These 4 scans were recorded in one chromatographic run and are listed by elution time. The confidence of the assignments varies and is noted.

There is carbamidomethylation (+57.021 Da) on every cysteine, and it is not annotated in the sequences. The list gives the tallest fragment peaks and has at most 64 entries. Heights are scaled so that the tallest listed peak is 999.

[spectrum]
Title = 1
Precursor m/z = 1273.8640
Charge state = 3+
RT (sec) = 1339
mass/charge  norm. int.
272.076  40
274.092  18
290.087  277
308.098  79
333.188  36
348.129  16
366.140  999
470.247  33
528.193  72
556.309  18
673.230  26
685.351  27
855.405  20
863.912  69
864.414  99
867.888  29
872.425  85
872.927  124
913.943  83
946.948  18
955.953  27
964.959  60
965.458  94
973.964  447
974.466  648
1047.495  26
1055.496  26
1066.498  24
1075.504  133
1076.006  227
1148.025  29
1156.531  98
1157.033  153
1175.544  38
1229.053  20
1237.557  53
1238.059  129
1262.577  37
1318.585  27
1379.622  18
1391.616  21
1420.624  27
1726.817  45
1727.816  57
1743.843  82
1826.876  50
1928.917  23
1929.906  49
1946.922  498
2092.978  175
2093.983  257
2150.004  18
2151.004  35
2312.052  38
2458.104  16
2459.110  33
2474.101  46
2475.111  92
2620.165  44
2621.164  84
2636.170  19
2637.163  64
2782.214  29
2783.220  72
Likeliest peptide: not identified

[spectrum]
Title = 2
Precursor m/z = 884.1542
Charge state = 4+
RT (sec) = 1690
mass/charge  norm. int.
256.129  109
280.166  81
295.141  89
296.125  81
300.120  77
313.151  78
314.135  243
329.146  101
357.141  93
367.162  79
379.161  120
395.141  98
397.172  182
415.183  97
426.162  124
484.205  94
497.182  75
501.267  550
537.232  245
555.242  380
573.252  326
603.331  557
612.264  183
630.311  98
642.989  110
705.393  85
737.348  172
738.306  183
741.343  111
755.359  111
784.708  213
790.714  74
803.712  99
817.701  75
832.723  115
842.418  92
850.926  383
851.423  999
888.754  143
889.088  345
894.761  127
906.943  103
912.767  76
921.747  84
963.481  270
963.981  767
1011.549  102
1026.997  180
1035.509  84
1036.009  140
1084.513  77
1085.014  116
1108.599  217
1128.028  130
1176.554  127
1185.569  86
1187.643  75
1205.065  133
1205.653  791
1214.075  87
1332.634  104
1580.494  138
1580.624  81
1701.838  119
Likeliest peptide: SLPESTS[Phospho]APASGPSDGSPQPCTHPPGPVKEPQEK (0.25); S[Phospho]LPESTSAPASGPSDGSPQPCTHPPGPVKEPQEK (0.20); SLPES[Phospho]TSAPASGPSDGSPQPCTHPPGPVKEPQEK (0.15); SLPESTSAPAS[Phospho]GPSDGSPQPCTHPPGPVKEPQEK (0.10)
Too few site-determining ions to place the modification firmly.
Peaks accounted for for the leading candidate: 256.129 [int PAS] | 280.166 [b3-H2O] | 295.141 [int SPQ-H2O] | 296.125 [int PES-H2O] | 300.120 [int PSD] | 313.151 [int SPQ] | 314.135 [int PES] | 329.146 [int SGPS] | 357.141 [int GPSD] | 415.183 [int PEST] | 484.205 [int EPQE] | 501.267 [y4] | 603.331 [y11(2+)] | 630.311 [y5] | 755.359 [b8-H3PO4] | 842.418 [y15-NH3(2+)] | 850.926 [y15(2+)] | 963.481 [y17(2+)] | 1011.549 [y9] | 1026.997 [y19-NH3(2+)] | 1035.509 [y19(2+)] | 1036.009 [y19(2+)+i] | 1084.513 [y20-NH3(2+)] | 1085.014 [y20-NH3(2+)+i] | 1108.599 [y10] | 1128.028 [y21-NH3(2+)] | 1176.554 [y22-NH3(2+)] | 1187.643 [y11-H2O] | 1205.065 [y23-NH3(2+)] | 1205.653 [y11] | 1332.634 [y26-NH3(2+)]

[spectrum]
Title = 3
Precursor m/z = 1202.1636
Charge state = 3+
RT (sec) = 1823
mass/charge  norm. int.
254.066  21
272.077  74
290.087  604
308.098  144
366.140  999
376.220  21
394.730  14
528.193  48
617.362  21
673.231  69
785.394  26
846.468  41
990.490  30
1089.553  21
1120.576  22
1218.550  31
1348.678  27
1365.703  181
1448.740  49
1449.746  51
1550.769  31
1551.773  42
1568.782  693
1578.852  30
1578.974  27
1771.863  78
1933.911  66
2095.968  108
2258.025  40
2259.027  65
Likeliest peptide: no confident match

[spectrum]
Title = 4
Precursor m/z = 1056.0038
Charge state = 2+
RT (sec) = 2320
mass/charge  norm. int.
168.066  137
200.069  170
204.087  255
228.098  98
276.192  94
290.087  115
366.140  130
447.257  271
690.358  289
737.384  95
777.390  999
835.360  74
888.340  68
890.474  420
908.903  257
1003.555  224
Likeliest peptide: no peptide assigned

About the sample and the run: Organism: Homo sapiens. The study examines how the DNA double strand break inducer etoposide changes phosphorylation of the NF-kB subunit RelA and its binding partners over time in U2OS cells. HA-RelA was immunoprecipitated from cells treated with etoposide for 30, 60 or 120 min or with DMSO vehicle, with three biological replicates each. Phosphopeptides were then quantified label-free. Recorded for this sample: strain: U2OS; material: cells; genotype: stable HA-RelA expression; treatment: etoposide; dose: 50 µM; time: 30 min; medium: DMEM with 10% FBS; extract: anti-HA RelA immunoprecipitation, TiO2 phosphopeptide enrichment. Proteins were subjected to digestion with trypsin. Which instrument and fragmentation? Q Exactive HF and HCD.